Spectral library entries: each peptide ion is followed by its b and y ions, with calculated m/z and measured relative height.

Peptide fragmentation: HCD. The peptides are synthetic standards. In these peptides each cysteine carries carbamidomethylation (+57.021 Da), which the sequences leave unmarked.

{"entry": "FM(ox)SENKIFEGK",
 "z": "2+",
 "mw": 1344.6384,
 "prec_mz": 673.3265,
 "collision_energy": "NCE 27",
 "mz": [1051.542, 204.134, 599.792, 295.111, 1142.519, 480.245, 526.275, 333.177, 866.408, 835.467, 1013.476, 593.329, 147.113, 964.510, 1199.540, 625.229, 721.424, 753.324, 382.143],
 "intensity": [1.000, 0.590, 0.390, 0.330, 0.330, 0.290, 0.200, 0.180, 0.180, 0.160, 0.140, 0.110, 0.080, 0.080, 0.060, 0.030, 0.030, 0.030, 0.020],
 "ion": ["y9", "y2", "y10++", "b2", "b9", "y4", "y9++", "y3", "b7", "y7", "b8", "y5", "y1", "y8", "b10", "b5", "y6", "b6", "b3"]}

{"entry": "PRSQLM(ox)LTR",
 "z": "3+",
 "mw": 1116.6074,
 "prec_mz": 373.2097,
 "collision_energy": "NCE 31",
 "mz": [469.252, 389.251, 276.167, 582.336, 175.119, 536.286, 235.130, 254.161, 341.193, 291.672, 649.370, 729.371, 365.189, 510.785],
 "intensity": [1.000, 0.840, 0.420, 0.400, 0.290, 0.210, 0.180, 0.150, 0.110, 0.040, 0.040, 0.040, 0.020, 0.010],
 "ion": ["b4", "y3", "y2", "b5", "y1", "y4", "b4++", "b2", "b3", "b5++", "y5", "b6", "b6++", "y8++"]}

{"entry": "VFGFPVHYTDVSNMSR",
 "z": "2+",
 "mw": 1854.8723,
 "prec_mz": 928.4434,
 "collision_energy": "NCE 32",
 "mz": [1405.653, 1072.473, 605.269, 703.330, 1209.532, 304.166, 909.409, 693.335, 247.144, 1308.600, 878.909, 805.375, 808.362, 776.864, 594.266, 1609.743, 175.119, 784.414, 548.287, 1163.552, 451.234, 654.804, 947.477, 507.234, 262.151, 647.355, 675.330, 393.191, 1048.525, 1262.620, 1552.721],
 "intensity": [1.000, 0.850, 0.680, 0.670, 0.650, 0.620, 0.580, 0.420, 0.290, 0.210, 0.180, 0.170, 0.170, 0.150, 0.130, 0.110, 0.090, 0.080, 0.070, 0.060, 0.050, 0.050, 0.050, 0.040, 0.030, 0.030, 0.030, 0.020, 0.020, 0.020, 0.020],
 "ion": ["y12", "y9", "y10++", "y12++", "y10", "b3", "y8", "y6", "b2", "y11", "y15++", "y14++", "y7", "y13++", "y5", "y14", "y1", "b7", "b5", "b10", "b4", "y11++", "b8", "y4", "y2", "b6", "b12++", "y3", "b9", "b11", "y13"]}

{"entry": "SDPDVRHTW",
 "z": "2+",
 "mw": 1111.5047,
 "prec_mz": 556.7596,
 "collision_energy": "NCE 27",
 "mz": [455.730, 910.453, 698.373, 203.066, 454.715, 306.145, 349.690, 513.244, 599.305, 807.374, 813.400, 205.097, 404.191, 670.315],
 "intensity": [1.000, 0.140, 0.080, 0.070, 0.070, 0.060, 0.040, 0.040, 0.040, 0.040, 0.040, 0.030, 0.010, 0.010],
 "ion": ["y7++", "y7", "y5", "b2", "b8++", "y2", "y5++", "y8++", "y4", "b7", "y6", "y1", "b7++", "b6"]}

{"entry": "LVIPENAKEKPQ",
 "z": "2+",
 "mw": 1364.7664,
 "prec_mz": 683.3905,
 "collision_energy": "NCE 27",
 "mz": [520.772, 1040.537, 213.160, 577.314, 244.129, 326.244, 814.442, 1122.652, 1153.621, 147.076, 501.267, 629.362, 943.484, 372.224, 407.725, 700.399, 472.246, 626.848, 994.557],
 "intensity": [1.000, 0.540, 0.370, 0.350, 0.110, 0.050, 0.040, 0.040, 0.040, 0.030, 0.030, 0.030, 0.030, 0.020, 0.020, 0.020, 0.010, 0.010, 0.010],
 "ion": ["y9++", "y9", "b2", "y10++", "y2", "b3", "y7", "b10", "y10", "y1", "y4", "y5", "y8", "y3", "y7++", "y6", "y8++", "y11++", "b9"]}

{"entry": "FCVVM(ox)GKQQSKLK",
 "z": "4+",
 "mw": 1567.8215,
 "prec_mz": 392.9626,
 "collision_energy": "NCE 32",
 "mz": [532.300, 581.834, 147.113, 458.782, 260.197, 308.106, 916.557, 731.441, 475.324, 407.175, 603.382, 388.225, 430.272, 506.243, 631.368, 859.536, 366.224, 437.218, 474.592, 1063.593, 355.202, 711.384],
 "intensity": [1.000, 0.670, 0.530, 0.530, 0.430, 0.430, 0.400, 0.320, 0.240, 0.220, 0.220, 0.130, 0.110, 0.060, 0.060, 0.060, 0.030, 0.030, 0.030, 0.030, 0.020, 0.020],
 "ion": ["y9++", "y10++", "y1", "y8++", "y2", "b2", "y8", "y6", "y4", "b3", "y5", "y10+++", "y7++", "b4", "y11++", "y7", "y6++", "b11+++", "y12+++", "y9", "y9+++", "y12++"]}

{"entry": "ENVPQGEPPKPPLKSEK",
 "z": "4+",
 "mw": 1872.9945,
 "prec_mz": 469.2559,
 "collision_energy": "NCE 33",
 "mz": [798.472, 560.840, 399.740, 244.093, 701.419, 511.287, 147.113, 374.229, 653.872, 363.187, 512.313, 343.161, 351.213, 717.901, 1023.620, 491.282, 463.787, 625.294, 1120.672, 604.366, 276.155, 766.428, 926.567, 440.214, 568.273],
 "intensity": [1.000, 0.980, 0.740, 0.510, 0.370, 0.340, 0.180, 0.180, 0.180, 0.150, 0.130, 0.110, 0.090, 0.090, 0.080, 0.070, 0.050, 0.050, 0.050, 0.040, 0.030, 0.030, 0.030, 0.020, 0.010],
 "ion": ["y7", "y10++", "y7++", "b2", "y6", "y14+++", "y1", "y10+++", "y12++", "y3", "y9++", "b3", "y6++", "y13++", "y9", "y4", "y8++", "b6", "y10", "y5", "y2", "y14++", "y8", "b4", "b5"]}

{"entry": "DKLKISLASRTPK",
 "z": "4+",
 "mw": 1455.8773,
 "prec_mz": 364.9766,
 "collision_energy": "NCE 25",
 "mz": [430.253, 405.259, 486.795, 386.737, 330.195, 485.308, 659.383, 299.700, 324.866, 357.213, 447.957, 550.843, 244.129, 588.346, 147.113, 437.598, 243.158, 244.166, 287.171, 343.216, 367.564, 607.367, 294.677, 345.213, 371.564, 399.758],
 "intensity": [1.000, 0.530, 0.290, 0.270, 0.240, 0.180, 0.170, 0.140, 0.130, 0.120, 0.090, 0.090, 0.080, 0.070, 0.060, 0.050, 0.040, 0.030, 0.030, 0.030, 0.030, 0.030, 0.020, 0.020, 0.020, 0.020],
 "ion": ["y8++", "y11+++", "y9++", "y7++", "y6++", "b4", "y6", "b5++", "y9+++", "b3", "y12+++", "y10++", "b2", "y5", "y1", "b12+++", "b4++", "y2", "y8+++", "b6++", "y10+++", "b11++", "y5++", "y3", "b10+++", "b7++"]}